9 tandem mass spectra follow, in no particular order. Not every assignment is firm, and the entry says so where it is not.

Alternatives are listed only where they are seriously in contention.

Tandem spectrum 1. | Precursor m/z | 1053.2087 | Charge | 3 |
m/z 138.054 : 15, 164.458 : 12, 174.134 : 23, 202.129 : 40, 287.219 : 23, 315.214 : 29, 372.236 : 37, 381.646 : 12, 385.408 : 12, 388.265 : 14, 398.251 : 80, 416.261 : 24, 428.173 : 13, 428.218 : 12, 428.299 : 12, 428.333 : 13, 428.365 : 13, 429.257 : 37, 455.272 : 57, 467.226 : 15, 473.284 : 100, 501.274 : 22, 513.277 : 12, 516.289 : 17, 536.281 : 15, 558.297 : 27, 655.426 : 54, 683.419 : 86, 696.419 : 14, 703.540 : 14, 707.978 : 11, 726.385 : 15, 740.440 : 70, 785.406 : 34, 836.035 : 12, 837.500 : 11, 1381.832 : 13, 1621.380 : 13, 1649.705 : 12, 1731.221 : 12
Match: (itraq4)-GLTGPIGPP(ox)GPAGAP(ox)GDK(itraq4)GESGPSGPAGPTGAR
Confidence: 35%
Alternative assignments: none of these (65%)
Precursor neutral mass: 3156.604 Da
Peaks accounted for: y5 at 501.274; y6 +G at 558.297; y8 +PA at 726.385; y16^2 at 785.406; b1 +(itraq4)-G at 202.129; b2 +L at 315.214; b3 +T at 416.261; b4 +G at 473.284; b6 +PI at 683.419; b7 +G at 740.440; b3-H2O at 398.251; b4-H2O at 455.272; a1 at 174.134; a2 at 287.219; a3 at 388.265; a6 at 655.426; internal P(ox)GPAGA at 467.226

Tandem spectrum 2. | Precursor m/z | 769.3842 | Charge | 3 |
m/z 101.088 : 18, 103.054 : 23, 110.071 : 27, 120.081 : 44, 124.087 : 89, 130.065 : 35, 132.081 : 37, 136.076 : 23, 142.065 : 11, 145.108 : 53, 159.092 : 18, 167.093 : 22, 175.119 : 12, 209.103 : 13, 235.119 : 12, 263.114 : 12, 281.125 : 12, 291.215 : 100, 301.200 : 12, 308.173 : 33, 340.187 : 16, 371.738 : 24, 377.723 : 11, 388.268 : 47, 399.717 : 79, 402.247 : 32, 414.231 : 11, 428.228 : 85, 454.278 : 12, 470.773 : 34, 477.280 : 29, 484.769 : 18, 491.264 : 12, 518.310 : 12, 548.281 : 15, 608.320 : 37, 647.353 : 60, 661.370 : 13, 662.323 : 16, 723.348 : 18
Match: (itraq4)-YPIEHGIITNWDDME(cam)K(itraq4)
Confidence: 40%
Alternative assignments: none of these (60%)
Precursor neutral mass: 2305.131 Da
Peaks accounted for: y1 +K(itraq4) at 291.215; y2 +E(cam) at 477.280; y3 +M at 608.320; y4 +D at 723.348; b1 +(itraq4)-Y at 308.173; b3 +PI at 518.310; b4 +E at 647.353; internal PIE at 340.187; immonium H at 110.071; immonium Y at 136.076; immonium W at 159.092; cleaved tag at 145.108

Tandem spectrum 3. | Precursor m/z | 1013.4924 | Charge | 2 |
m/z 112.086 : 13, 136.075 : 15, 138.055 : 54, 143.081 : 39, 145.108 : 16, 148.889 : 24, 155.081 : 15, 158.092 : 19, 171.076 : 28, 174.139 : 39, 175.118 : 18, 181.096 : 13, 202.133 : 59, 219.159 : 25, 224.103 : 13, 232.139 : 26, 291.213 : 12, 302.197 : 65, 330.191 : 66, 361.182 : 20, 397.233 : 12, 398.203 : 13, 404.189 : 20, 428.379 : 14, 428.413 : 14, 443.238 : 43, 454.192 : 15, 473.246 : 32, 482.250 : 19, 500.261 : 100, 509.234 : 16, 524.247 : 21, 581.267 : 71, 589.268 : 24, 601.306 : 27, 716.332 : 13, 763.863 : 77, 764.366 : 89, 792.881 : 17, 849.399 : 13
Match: (itraq4)-GQP(ox)GP(ox)P(ox)GPQGPP(ox)GIGYEGR
Confidence: 25%
Alternative assignments: (itraq4)-GQP(ox)GPP(ox)GP(ox)QGPP(ox)GIGYEGR (20%); (itraq4)-GQP(ox)GPP(ox)GPQGP(ox)P(ox)GIGYEGR (20%); none of these (35%)
Too few site-determining ions to place the modification firmly.
Precursor neutral mass: 2024.970 Da
Peaks accounted for (top candidate): y1 +R at 175.118; y2 +G at 232.139; y3 +E at 361.182; y4 +Y at 524.247; y5 +G at 581.267; y15^2 at 763.863; b1 +(itraq4)-G at 202.133; b2 +Q at 330.191; b3 +P(ox) at 443.238; b4 +G at 500.261; y1-NH3 at 158.092; b4-H2O at 482.250; a1 at 174.139; a2 at 302.197; internal P(ox)G-CO at 143.081; internal GP at 155.081; internal P(ox)G at 171.076; internal P(ox)GP(ox)P(ox)G at 454.192; internal P(ox)P(ox)GPQ at 509.234; immonium R-NH3 at 112.086; immonium Y at 136.075; cleaved tag at 145.108; y15^2+i at 764.366

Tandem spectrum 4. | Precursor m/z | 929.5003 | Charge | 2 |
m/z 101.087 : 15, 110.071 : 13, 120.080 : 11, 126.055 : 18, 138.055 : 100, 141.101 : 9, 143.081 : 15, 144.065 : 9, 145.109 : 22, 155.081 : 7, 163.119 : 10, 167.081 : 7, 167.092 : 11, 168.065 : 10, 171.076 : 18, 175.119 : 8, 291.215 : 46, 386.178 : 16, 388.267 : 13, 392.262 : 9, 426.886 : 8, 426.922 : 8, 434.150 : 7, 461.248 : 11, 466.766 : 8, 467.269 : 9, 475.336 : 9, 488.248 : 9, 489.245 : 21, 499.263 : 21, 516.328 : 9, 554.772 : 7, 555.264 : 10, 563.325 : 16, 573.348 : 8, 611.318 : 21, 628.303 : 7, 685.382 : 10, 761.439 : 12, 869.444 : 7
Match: (itraq4)-TNEK(itraq4)VELQELND(-h2o)R
Confidence: 85%
Alternative assignments: none of these (15%)
Modified residues: an iTRAQ 4-plex tag on the N-terminus, an iTRAQ 4-plex tag on K4 and dehydration on D12
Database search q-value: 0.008
Precursor neutral mass: 1856.986 Da
Peaks accounted for: y1 +R at 175.119; y3 +ND(-h2o) at 386.178; y4 +L at 499.263; y5 +E at 628.303; y7 +LQ at 869.444; y10^2 +K(itraq4)VE at 685.382; b3 +(itraq4)-TNE at 489.245; b4 +K(itraq4) at 761.439; a3 at 461.248; cleaved tag at 145.109

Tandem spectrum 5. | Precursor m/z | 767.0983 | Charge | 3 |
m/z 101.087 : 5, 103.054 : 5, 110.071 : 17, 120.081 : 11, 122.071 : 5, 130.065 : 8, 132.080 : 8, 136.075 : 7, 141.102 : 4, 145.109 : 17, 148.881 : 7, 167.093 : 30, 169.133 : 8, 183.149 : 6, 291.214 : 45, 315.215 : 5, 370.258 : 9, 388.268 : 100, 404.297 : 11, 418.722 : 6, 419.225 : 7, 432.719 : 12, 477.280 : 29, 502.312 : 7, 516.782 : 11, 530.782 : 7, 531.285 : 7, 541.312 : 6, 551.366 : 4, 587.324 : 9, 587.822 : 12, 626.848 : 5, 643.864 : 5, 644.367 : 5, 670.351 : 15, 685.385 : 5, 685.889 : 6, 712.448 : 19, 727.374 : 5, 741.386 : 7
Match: (itraq4)-VAPEEH(cam)PVLLTEAPLNPK(itraq4)
Confidence: 70%
Alternative assignments: (itraq4)-VAPEE(cam)HPVLLTEAPLNPK(itraq4) (5%); none of these (25%)
Too few site-determining ions to place the modification firmly.
Precursor neutral mass: 2298.273 Da
Peaks accounted for (top candidate): y1 +K(itraq4) at 291.214; y2 +P at 388.268; y3 +N at 502.312; y5 +PL at 712.448; b2 +(itraq4)-VA at 315.215; b4 +PE at 541.312; b5 +E at 670.351; b6^2 +H(cam) at 432.719; b8^2 +PV at 530.782; b9^2 +L at 587.324; b10^2 +L at 643.864; y2-H2O at 370.258; b11-H2O^2 at 685.385; immonium H at 110.071; cleaved tag at 145.109; b8^2+i at 531.285; b9^2+i at 587.822; b10^2+i at 644.367; b11-H2O^2+i at 685.889

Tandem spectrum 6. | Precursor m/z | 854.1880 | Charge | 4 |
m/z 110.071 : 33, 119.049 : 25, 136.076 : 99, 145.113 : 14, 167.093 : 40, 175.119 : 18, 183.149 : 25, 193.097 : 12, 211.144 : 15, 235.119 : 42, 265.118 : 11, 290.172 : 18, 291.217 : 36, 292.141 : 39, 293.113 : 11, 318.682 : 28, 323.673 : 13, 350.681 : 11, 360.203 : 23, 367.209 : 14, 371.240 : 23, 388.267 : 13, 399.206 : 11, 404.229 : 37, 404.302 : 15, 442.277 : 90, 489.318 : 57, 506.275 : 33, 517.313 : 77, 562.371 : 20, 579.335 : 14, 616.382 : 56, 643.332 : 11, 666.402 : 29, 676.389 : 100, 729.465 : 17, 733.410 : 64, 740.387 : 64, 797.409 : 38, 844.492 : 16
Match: not identified
Precursor neutral mass: 3412.723 Da

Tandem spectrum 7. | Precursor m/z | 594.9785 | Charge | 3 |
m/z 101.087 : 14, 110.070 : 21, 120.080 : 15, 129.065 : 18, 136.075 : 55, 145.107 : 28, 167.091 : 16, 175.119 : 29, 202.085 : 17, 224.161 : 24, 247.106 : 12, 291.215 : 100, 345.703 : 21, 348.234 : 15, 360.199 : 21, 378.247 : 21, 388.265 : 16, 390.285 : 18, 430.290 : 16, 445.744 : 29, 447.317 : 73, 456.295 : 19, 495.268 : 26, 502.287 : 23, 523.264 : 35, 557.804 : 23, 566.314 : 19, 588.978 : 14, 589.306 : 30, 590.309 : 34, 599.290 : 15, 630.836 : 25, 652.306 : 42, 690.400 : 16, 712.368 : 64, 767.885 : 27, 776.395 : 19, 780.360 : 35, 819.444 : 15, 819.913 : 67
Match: (itraq4)-SQYEQLAEQN(deam)RK(itraq4)
Confidence: 99%
Modified residues: an iTRAQ 4-plex tag on the N-terminus, deamidation on N10 and an iTRAQ 4-plex tag on K12
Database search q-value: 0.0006
Organism: Homo sapiens
Precursor neutral mass: 1781.914 Da
Peaks accounted for: y1 +K(itraq4) at 291.215; y2 +R at 447.317; y2^2 at 224.161; y4 +QN(deam) at 690.400; y4^2 at 345.703; y5 +E at 819.444; y6^2 +A at 445.744; y7^2 +L at 502.287; y8^2 +Q at 566.314; y9^2 +E at 630.836; y10^2 +Y at 712.368; y11^2 +Q at 776.395; b2 +(itraq4)-SQ at 360.199; b3 +Y at 523.264; b4 +E at 652.306; b5 +Q at 780.360; y2-NH3 at 430.290; y8-NH3^2 at 557.804; y11-NH3^2 at 767.885; a3 at 495.268; precursor-H2O^3 at 588.978; precursor-NH3^3 at 589.306; immonium Y at 136.075; cleaved tag at 145.107

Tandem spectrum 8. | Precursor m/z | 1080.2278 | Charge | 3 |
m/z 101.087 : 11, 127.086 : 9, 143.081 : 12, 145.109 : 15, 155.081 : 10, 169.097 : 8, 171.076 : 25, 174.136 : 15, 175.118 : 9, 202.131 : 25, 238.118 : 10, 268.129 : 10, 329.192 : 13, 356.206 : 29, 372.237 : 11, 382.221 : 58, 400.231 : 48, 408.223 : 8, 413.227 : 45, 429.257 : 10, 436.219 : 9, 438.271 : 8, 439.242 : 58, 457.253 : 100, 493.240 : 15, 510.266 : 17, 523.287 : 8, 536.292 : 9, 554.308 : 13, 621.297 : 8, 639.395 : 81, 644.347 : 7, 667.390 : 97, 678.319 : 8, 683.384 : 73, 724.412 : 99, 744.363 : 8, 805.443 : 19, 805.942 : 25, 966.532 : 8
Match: (itraq4)-GPTGPIGPP(ox)GPAGQP(ox)GDK(itraq4)GEGGAP(ox)GLP(ox)GIAGPR
Confidence: 30%
Alternative assignments: none of these (70%)
Precursor neutral mass: 3237.662 Da
Peaks accounted for: y1 +R at 175.118; y3 +GP at 329.192; y7 at 683.384; y10 +P(ox)GL at 966.532; y16^2 at 805.443; b1 +(itraq4)-G at 202.131; b3 +PT at 400.231; b4 +G at 457.253; b5 +P at 554.308; b6 +I at 667.390; b7 +G at 724.412; b3-H2O at 382.221; b4-H2O at 439.242; b5-H2O at 536.292; a1 at 174.136; a3 at 372.237; a4 at 429.257; a6 at 639.395; internal GP-CO at 127.086; internal P(ox)G-CO at 143.081; internal GP at 155.081; internal PA at 169.097; internal P(ox)G at 171.076; internal GPP(ox) at 268.129; internal PP(ox)GPA at 436.219; internal PP(ox)GPAG at 493.240; internal PTGPIG at 523.287; internal P(ox)GDK(itraq4)GE at 744.363; cleaved tag at 145.109; y16^2+i at 805.942

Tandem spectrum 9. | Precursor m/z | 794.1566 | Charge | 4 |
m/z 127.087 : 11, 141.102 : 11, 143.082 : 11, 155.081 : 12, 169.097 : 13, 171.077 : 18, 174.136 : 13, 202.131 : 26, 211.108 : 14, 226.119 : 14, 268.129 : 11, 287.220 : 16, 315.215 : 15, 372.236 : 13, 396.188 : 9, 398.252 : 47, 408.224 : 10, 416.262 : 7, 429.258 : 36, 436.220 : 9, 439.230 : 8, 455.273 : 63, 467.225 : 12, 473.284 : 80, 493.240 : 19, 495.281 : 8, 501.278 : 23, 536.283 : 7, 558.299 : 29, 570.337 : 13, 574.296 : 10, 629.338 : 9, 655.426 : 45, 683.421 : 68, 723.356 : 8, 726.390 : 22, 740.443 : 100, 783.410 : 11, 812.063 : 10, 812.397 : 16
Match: (itraq4)-GLTGPIGP(ox)P(ox)GPAGAP(ox)GDK(itraq4)GESGPSGPAGPTGAR
Confidence: 10%
Alternative assignments: (itraq4)-GLTGPIGPP(ox)GP(ox)AGAP(ox)GDK(itraq4)GESGPSGPAGPTGAR (10%); (itraq4)-GLTGPIGPP(ox)GPAGAP(ox)GDK(itraq4)GESGP(ox)SGPAGPTGAR (10%); none of these (70%)
Too few site-determining ions to place the modification firmly.
Precursor neutral mass: 3172.597 Da
Peaks accounted for (top candidate): y5 at 501.278; y6 +G at 558.299; y7 +A at 629.338; y8 +P at 726.390; y9 +G at 783.410; y26^3 at 812.063; b1 +(itraq4)-G at 202.131; b2 +L at 315.215; b3 +T at 416.262; b4 +G at 473.284; b5 +P at 570.337; b6 +I at 683.421; b7 +G at 740.443; b3-H2O at 398.252; b4-H2O at 455.273; a1 at 174.136; a2 at 287.220; a6 at 655.426; internal GP-CO at 127.087; internal PA-CO at 141.102; internal GP(ox)-CO at 143.082; internal GP at 155.081; internal PA at 169.097; internal GP(ox) at 171.077; internal GPA at 226.119; internal P(ox)GP at 268.129; internal P(ox)GPAG at 396.188; internal P(ox)GPAGA at 467.225; internal DK(itraq4)GE at 574.296; y26^3+i at 812.397

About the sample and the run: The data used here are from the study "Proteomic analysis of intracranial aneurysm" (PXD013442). The biological source of the sample is Homo sapiens. Recorded for this sample: material: brain vessel tissue; groups in itraq mix: control and three intracranial aneurysm subgroups (pooled). Proteins were cut into peptides with trypsin. Setup: LTQ Orbitrap, HCD.